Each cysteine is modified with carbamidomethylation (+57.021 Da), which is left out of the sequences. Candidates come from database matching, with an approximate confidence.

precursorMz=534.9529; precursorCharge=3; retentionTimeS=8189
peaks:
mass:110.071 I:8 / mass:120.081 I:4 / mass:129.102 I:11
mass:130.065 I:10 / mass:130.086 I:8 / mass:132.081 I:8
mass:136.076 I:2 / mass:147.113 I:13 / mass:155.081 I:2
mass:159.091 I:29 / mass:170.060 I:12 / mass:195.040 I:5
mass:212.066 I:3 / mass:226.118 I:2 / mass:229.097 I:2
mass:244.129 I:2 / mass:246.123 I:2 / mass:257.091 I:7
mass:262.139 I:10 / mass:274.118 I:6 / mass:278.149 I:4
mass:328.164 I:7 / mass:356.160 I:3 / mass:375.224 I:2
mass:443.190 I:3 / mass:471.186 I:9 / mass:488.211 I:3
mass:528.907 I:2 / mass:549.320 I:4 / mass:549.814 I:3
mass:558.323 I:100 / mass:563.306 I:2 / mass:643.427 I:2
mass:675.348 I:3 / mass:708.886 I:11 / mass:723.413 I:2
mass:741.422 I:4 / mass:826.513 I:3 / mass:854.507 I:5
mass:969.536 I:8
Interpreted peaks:
mz,ion
129.102,y1-H2O
130.086,y1-NH3
147.113,y1
159.091,W immonium
244.129,y2-H2O
246.123,a2
262.139,y2
274.118,b2
375.224,y3
488.211,b4
549.320,y10-H2O 2+
549.814,y10-NH3 2+
558.323,y10 2+
563.306,y5
708.886,y13 2+
Putative peptide: WSVDPRVSISTLN(deam)K
Confidence in the match: 0.99
Formula: C71H115N19O23
Precursor mass error: -2.8 ppm
Share of listed intensity explained: 63%
Backbone bonds with an ion: 7 of 13
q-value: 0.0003
Source protein: Neuronal growth regulator 1 (NEGR1, Q7Z3B1)
Protein positions: 85-98
Species: Homo sapiens

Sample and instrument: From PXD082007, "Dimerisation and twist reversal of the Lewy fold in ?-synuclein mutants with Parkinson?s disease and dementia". Species of origin: Homo sapiens. Recorded for this sample: material: brain; extract: sarkosyl-insoluble fraction; method: label-free LC-MS/MS, Q Exactive Plus. Digestion enzyme: trypsin. Fragmentation: HCD.